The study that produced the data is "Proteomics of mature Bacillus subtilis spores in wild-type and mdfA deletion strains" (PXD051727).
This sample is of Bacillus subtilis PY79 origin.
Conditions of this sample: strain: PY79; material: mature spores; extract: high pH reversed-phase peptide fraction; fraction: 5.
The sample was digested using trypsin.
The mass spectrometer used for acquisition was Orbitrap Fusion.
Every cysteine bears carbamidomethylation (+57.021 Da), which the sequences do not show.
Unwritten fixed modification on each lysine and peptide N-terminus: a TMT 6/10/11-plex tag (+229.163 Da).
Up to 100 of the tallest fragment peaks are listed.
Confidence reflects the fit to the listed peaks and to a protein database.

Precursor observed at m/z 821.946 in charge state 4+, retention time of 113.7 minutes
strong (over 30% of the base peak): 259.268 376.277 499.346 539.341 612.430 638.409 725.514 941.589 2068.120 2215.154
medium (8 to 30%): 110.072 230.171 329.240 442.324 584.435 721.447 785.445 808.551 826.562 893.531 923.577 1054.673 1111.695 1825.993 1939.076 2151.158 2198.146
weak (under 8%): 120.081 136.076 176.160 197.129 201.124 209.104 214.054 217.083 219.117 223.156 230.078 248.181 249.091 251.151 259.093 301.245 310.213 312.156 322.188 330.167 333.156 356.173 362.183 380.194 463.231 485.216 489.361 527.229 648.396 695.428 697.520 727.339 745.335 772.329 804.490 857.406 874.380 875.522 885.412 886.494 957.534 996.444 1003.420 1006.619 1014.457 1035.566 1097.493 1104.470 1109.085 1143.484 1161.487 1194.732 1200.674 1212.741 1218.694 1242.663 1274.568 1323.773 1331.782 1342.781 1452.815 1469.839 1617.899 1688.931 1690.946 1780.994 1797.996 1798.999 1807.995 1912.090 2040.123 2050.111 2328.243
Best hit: VIGLLTDIGTEEFAHLEM[+15.9949]IATM[+15.9949]VYK (prob. 0.99)
Mods: oxidation on M18 and oxidation on M22
Chemical formula: C143[13C]8H244N30[15N]2O44S2
Share of listed intensity explained: 82%
Cleavages seen: 22 of 24
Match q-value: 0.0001
Species: Bacillus subtilis
Observed mass: 3283.755 Da
Order not fixed by the main ion series: E11-F13
Labelled peaks: 376.277 = y1, 539.341 = y2, 638.409 = y3, 785.445 = y4, 886.494 = y5, 957.534 = y6, 329.240 = b1, 442.324 = b2, 499.346 = b3, 612.430 = b4, 725.514 = b5, 826.562 = b6, 941.589 = b7, 1054.673 = b8, 1111.695 = b9, 1212.741 = b10, 1617.899 = b13, 1688.931 = b14, 1825.993 = b15, 1939.076 = b16, 2068.120 = b17, 2215.154 = b18, 2328.243 = b19, 721.447 = y4-CH4SO, 893.531 = y6-CH4SO, 1006.619 = y7-CH4SO, 808.551 = b6-H2O, 923.577 = b7-H2O, 1194.732 = b10-H2O, 1323.773 = b11-H2O, 1452.815 = b12-H2O, 1807.995 = b15-H2O, 2050.111 = b17-H2O, 2151.158 = b18-CH4SO, 301.245 = a1, 584.435 = a4, 697.520 = a5, 1797.996 = a15, 2040.123 = a17, 209.104 = internal AH, 217.083 = internal TD, 223.156 = internal HL-CO, 249.091 = internal TM[+15.9949], 251.151 = internal HL, 259.093 = internal EE, 312.156 = internal LTD-H2O, 322.188 = internal AHL, 330.167 = internal LTD, 356.173 = internal FAH, 362.183 = internal HLE-H2O, 380.194 = internal HLE, 485.216 = internal EFAH, 527.229 = internal HLEM[+15.9949], 110.072 = imm. H, 120.081 = imm. F, 136.076 = imm. Y, 230.171 = cleaved tag, 1798.999 = a15+i